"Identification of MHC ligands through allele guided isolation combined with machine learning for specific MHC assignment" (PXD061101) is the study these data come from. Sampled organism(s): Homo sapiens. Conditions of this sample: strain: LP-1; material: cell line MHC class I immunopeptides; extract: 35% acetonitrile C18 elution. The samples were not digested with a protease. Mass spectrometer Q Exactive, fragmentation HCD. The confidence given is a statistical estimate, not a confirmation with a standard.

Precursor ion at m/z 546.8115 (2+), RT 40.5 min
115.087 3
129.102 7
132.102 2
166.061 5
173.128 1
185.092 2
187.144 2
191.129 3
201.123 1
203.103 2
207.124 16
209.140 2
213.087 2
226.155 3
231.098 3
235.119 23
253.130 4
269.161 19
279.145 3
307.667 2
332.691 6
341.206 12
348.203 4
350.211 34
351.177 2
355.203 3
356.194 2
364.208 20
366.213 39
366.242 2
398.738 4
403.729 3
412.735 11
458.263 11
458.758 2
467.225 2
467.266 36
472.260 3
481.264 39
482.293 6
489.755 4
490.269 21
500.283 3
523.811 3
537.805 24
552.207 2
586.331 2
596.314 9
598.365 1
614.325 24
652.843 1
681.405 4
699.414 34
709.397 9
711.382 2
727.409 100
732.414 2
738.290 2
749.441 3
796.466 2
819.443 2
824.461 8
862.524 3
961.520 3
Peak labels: y(1)+ 132.102, a(2)+ 203.103, internal-PH-CO 207.124, b(2)-H2O+ 213.087, b(2)+ 231.098, internal-PH 235.119, y(2)+ 269.161, b(5)++ 307.667, y(3)-H2O+ 348.203, b(6)-H2O++ 355.203, b(6)++ 364.208, y(3)+ 366.213, b(7)-H2O++ 403.729, b(7)++ 412.735, b(8)-H2O++ 472.260, b(8)++ 481.264, y(8)++ 482.293, b(4)+ 500.283, precursor-H2O++ 537.805, a(5)+ 586.331, b(5)-H2O+ 596.314, b(5)+ 614.325, a(6)+ 699.414, b(6)-H2O+ 709.397, b(6)+ 727.409, y(6)-NH3+ 732.414, y(6)+ 749.441, a(7)+ 796.466, b(7)+ 824.461, y(7)+ 862.524, b(8)+ 961.520
Candidate sequences:
  ETIRNIPHL, 0.99
Molecular formula: C48H81N15O14
Monoisotopic mass: 1091.6087 Da
Cleavages seen: 8 of 8
Observed mass: 1091.608 Da
Residues the ladder does not order: none